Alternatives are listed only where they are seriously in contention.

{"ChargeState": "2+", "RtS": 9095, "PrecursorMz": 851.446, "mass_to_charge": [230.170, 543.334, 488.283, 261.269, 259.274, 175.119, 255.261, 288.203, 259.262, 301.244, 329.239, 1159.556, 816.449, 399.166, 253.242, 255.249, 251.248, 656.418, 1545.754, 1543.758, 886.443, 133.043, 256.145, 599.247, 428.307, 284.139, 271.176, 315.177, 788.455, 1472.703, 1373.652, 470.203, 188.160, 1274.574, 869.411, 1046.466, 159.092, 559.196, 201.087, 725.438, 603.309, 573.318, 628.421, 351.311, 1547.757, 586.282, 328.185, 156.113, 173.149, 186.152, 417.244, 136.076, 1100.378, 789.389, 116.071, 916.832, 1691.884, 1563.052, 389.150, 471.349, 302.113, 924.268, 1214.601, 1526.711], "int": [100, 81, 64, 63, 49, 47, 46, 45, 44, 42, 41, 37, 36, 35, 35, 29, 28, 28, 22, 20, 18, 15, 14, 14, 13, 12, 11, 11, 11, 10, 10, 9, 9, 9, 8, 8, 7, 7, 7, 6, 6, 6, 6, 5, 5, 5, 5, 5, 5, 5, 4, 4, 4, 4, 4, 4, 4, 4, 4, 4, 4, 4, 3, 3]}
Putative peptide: [+229.1629]-VVDIC[+57.0215]PWDAELR 0.99
PTMs: a TMT 6/10/11-plex tag on the N-terminus and carbamidomethylation on C5; Chemical formula: C73[13C]4H121N18[15N]O22S; Calculated monoisotopic mass: 1700.8759 Da; Explained intensity: 64%; Backbone bonds with an ion: 11 of 11; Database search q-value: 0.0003
Peak identities: 133.04 (imm. C(cam)), 159.09 (imm. W), 175.12 (y1), 201.09 (int. AE), 230.17 (whole tag), 256.15 (int. PW-CO), 271.18 (y2-NH3), 284.14 (int. PW), 288.20 (y2), 301.24 (a1), 302.11 (int. WD), 328.19 (int. VDI), 329.24 (b1), 389.15 (int. DIC[+57.0215]), 399.17 (int. PWD), 417.24 (y3), 428.31 (b2), 470.20 (int. PWDA), 488.28 (y4), 543.33 (b3), 559.20 (int. C[+57.0215]PWD), 586.28 (y5-NH3), 599.25 (int. PWDAE), 603.31 (y5), 628.42 (a4), 656.42 (b4), 788.46 (a5), 789.39 (y6), 816.45 (b5), 869.41 (y7-NH3), 886.44 (y7), 1046.47 (y8), 1159.56 (y9), 1214.60 (b8), 1274.57 (y10), 1373.65 (y11)

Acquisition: Source organism: Mytilus galloprovincialis. The study tests how two cryoprotectants, dimethyl sulfoxide and ethylene glycol, affect Mediterranean mussel oocytes, either alone with flash freezing or followed by monitored slow freezing, against seawater controls. Oocytes from four females were split into five treatments. The 20 samples were TMT-labelled and pooled, so each run holds a mix of conditions. Recorded for this sample: material: oocytes; multiplexed conditions: seawater control, DMSO 1.5 M, ethylene glycol 1.5 M, each cryoprotectant with flash freezing or monitored slow freezing; fraction: 4. Protease for the digest: trypsin. Spectra from LTQ Orbitrap Elite.